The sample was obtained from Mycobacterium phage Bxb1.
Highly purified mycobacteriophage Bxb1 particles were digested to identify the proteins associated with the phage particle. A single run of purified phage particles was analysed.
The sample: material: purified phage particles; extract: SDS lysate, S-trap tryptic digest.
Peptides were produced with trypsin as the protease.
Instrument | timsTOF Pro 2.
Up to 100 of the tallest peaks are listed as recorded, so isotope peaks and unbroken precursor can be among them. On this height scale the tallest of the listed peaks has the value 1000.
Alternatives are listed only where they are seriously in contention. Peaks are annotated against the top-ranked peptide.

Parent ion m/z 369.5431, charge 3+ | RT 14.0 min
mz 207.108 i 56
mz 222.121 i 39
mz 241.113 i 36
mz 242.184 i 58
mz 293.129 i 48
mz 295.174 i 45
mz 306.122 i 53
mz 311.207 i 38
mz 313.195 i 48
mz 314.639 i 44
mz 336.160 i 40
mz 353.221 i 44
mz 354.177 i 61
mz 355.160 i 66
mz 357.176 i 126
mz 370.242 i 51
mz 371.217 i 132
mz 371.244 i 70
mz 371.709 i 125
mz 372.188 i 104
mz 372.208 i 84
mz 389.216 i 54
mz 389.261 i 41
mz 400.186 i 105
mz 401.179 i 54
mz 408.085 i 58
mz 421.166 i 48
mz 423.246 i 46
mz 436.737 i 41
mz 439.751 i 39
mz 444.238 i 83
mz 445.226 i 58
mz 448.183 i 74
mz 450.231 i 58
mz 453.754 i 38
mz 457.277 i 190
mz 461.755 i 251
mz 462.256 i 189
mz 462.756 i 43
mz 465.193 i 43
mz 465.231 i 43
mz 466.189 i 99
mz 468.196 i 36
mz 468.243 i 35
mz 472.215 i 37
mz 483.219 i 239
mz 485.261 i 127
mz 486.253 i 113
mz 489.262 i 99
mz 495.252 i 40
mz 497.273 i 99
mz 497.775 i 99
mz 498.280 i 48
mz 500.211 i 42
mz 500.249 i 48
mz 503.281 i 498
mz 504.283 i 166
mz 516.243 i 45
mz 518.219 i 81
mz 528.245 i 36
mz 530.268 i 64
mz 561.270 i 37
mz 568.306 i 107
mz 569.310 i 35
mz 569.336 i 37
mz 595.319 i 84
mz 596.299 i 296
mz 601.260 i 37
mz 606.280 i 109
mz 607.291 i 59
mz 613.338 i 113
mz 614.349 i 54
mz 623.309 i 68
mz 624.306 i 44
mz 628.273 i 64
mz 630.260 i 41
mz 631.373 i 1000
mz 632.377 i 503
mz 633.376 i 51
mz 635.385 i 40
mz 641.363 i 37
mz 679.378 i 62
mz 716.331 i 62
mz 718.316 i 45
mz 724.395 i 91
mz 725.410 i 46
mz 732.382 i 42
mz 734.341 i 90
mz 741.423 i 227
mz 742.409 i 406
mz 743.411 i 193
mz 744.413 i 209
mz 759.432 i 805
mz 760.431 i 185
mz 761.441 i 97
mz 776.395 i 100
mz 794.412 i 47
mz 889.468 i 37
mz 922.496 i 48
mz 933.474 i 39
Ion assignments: 242.184 y2-H2O+, 357.176 internal-DQL, 370.242 y3-H2O+, 371.217 y6-H2O++, 371.709 y6-NH3++, 372.188 internal-QKD, 372.208 y6-NH3++ isotope, 461.755 y7++, 462.256 y7++ isotope, 462.756 y7++ 2nd isotope, 485.261 y4-H2O+, 486.253 y4-NH3+, 497.273 y8++, 497.775 y8++ isotope, 498.280 y8++ 2nd isotope, 503.281 y4+, 504.283 y4+ isotope, 631.373 y5+, 632.377 y5+ isotope, 633.376 y5+ 2nd isotope, 741.423 y6-H2O+, 742.409 y6-NH3+, 743.411 y6-NH3+ isotope, 759.432 y6+, 760.431 y6+ isotope, 761.441 y6+ 2nd isotope, 922.496 y7+
Best candidate: LAYQKDQLK [95%]
Elemental formula: C50H83N13O15
Error: -5.1 ppm
Intensity explained: 55%
Backbone bonds with an ion: 5 of 8
From protein: Tapemeasure protein (22, Q9B099)
Residues: 712-720
Protein's organism: Mycobacterium phage
Residues the ladder does not order: D6-K9